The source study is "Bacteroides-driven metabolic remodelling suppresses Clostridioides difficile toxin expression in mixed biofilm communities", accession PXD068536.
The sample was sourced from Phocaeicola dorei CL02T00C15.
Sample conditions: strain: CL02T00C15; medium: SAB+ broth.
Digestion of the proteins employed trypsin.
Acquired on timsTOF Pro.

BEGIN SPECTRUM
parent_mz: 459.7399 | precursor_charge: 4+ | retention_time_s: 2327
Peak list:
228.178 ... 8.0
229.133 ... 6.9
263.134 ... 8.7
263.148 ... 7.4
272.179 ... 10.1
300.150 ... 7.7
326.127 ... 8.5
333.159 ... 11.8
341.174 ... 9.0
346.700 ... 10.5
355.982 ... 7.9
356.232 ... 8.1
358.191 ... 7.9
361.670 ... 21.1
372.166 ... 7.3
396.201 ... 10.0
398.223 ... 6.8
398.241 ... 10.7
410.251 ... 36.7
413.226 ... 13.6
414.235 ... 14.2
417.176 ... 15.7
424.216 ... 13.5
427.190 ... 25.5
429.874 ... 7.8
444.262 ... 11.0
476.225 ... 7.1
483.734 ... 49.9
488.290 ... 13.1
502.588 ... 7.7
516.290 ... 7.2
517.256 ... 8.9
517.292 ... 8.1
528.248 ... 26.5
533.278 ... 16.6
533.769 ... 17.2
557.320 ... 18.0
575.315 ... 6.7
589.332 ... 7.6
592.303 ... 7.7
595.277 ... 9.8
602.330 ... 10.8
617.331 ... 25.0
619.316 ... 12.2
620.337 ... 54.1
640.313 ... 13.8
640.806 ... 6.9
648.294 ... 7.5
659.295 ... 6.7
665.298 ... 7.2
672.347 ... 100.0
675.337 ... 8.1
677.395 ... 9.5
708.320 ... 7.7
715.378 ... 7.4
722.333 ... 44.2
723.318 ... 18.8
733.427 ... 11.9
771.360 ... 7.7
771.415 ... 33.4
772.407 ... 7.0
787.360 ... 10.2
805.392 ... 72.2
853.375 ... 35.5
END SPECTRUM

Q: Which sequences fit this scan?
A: RVPGFDVVLMGHDHTR
Match confidence: near certain, 99%

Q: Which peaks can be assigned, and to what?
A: b6 672.35; y8²⁺ 483.73; y6 722.33; b4 410.25; y7 853.38; b7 771.42; y4 528.25; y7²⁺ 427.19; y6²⁺ 361.67; b5 557.32; int(PGFD) 417.18; y11²⁺ 640.31; y3 413.23; y5²⁺ 333.16; y3-NH3 396.20; int(MGH) 326.13

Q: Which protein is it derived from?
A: Bifunctional metallophosphatase/5'-nucleotidase (FSA04_01225, A0A5C6LLP8), residues 242 to 257; number of other genes with the same peptide: 4.

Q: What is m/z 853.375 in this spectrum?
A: Peak m/z 853.375 -> y7: the last 7 residues (MGHDHTR), charge 1+.

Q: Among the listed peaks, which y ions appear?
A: y3, y4, y5, y6, y7, y8 and y11.

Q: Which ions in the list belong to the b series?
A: b4, b5, b6 and b7.